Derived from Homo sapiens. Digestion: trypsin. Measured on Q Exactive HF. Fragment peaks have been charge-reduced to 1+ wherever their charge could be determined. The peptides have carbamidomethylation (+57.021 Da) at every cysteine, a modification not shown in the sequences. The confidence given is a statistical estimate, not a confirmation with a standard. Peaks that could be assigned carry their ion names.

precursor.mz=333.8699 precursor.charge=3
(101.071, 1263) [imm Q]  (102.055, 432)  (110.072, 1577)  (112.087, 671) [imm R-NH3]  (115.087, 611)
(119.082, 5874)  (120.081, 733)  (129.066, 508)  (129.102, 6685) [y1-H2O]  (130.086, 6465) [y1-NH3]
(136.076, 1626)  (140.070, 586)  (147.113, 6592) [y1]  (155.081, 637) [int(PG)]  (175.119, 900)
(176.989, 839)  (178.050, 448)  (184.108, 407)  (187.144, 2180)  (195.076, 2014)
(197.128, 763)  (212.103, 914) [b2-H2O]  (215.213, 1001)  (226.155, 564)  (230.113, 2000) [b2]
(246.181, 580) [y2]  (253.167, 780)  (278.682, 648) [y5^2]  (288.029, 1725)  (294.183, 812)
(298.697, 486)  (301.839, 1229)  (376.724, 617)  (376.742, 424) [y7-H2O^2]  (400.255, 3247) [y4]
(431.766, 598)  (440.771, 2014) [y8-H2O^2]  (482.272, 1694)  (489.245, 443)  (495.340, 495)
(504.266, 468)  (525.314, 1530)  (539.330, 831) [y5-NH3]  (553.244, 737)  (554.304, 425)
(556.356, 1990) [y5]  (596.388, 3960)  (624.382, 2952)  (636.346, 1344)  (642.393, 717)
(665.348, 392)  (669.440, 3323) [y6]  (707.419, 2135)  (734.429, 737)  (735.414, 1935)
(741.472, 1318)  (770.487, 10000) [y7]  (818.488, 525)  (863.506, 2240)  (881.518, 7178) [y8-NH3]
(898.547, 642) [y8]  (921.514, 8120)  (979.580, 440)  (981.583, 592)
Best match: TQTLRPGVK, probability 99%
Calculated mass: 998.5873 Da
Precursor error: +0.6 ppm
Intensity explained: 48%
Backbone bonds with an ion: 7 of 8
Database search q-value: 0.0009
Precursor neutral mass: 998.588 Da
Termini: one end was not made by the enzyme
Residues whose order the peaks leave open: P6-G7